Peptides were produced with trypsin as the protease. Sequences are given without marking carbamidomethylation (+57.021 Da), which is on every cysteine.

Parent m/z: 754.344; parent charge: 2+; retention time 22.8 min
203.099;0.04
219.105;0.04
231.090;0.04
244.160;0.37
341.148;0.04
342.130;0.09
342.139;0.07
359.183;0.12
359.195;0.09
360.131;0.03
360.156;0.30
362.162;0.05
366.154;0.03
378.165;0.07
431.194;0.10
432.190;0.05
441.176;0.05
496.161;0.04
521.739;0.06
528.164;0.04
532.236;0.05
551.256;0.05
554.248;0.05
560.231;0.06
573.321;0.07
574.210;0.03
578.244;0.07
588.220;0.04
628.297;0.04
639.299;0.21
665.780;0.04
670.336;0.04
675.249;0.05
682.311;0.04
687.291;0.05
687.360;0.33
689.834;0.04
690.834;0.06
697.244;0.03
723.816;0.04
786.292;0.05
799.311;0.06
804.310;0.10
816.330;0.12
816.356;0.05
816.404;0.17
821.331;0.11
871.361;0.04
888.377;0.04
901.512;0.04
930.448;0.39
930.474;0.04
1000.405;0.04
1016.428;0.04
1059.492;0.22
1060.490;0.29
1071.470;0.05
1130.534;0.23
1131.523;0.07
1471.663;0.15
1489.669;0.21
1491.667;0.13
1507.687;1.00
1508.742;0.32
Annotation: [(359.195, "y3 +DPK"), (573.321, "y5 +TI"), (687.360, "y6 +N"), (816.404, "y7 +E"), (930.448, "y8 +N"), (1059.492, "y9 +E"), (1130.534, "y10 +A"), (639.299, "y11^2 +F"), (689.834, "y12^2 +T"), (378.165, "b3 +ETF"), (578.244, "b5 +AE"), (821.331, "b7 +NE"), (670.336, "y6-NH3"), (521.739, "y9-NH3^2"), (360.156, "b3-H2O"), (431.194, "b4-H2O"), (560.231, "b5-H2O"), (675.249, "b6-NH3"), (804.310, "b7-NH3"), (203.099, "a2"), (1507.687, "parent"), (1060.490, "y9 isotope")]
Proposed peptides:
#1 ETFAENENTIDPK: very strong, 99%
Elemental formula: C64H98N16O26 | Calculated mass: 1506.6838 Da | Backbone bonds with an ion: 9 of 12 | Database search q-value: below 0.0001